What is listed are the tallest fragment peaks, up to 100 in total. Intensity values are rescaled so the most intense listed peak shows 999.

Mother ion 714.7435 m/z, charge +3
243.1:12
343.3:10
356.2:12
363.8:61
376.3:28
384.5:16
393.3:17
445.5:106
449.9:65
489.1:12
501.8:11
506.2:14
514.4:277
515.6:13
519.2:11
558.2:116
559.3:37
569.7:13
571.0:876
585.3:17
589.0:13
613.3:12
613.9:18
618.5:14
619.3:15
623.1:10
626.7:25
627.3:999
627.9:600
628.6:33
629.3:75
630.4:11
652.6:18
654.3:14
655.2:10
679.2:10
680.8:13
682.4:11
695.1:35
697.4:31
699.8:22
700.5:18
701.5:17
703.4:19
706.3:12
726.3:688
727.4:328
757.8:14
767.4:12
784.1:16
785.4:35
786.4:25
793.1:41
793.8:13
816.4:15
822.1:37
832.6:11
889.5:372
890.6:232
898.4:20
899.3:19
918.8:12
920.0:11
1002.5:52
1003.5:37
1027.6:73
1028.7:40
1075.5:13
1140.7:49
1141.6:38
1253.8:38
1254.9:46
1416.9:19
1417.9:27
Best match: (tmt)-LGGQSLLELIYPAPTANR
Match confidence: 99%
Mods: a TMT 6/10/11-plex tag on the N-terminus | Chemical formula: C94[13C]4H161N24[15N]O28 | Calculated monoisotopic mass: 2141.2047 Da | Explained intensity: 74% | Backbone bonds with an ion: 7 of 17 | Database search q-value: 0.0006 | Specificity: one end was not made by the enzyme | Residues the ladder does not order: L1-L6, L7-E8, P14-R18
Ion assignments: 363.8 -> y7(2+), 445.5 -> y8(2+), 514.4 -> b8(2+), 558.2 -> y5 or y10(2+), 571.0 -> b9(2+), 627.3 -> b10(2+), 629.3 -> y6, 630.4 -> y6 iso1, 726.3 -> y7, 727.4 -> y7 iso1, 785.4 -> b6, 793.1 -> b13(2+), 889.5 -> y8, 890.6 -> y8 iso1, 1002.5 -> y9, 1003.5 -> y9 iso1, 1027.6 -> b8, 1028.7 -> b8 iso1, 1140.7 -> b9, 1141.6 -> b9 iso1, 1253.8 -> b10

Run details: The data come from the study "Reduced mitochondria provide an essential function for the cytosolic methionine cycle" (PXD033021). The sample was sourced from Paratrimastix pyriformis. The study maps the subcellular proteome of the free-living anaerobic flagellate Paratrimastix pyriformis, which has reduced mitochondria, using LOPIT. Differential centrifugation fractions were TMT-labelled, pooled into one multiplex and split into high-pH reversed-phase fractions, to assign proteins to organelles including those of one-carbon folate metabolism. Conditions of this sample: material: cells; tmt channels: differential centrifugation subcellular fractions (LOPIT). Digested with trypsin. Peptides were fragmented with CID and the spectra were recorded on Orbitrap Fusion. Fragments were measured at unit resolution, so match them within 0.5 m/z.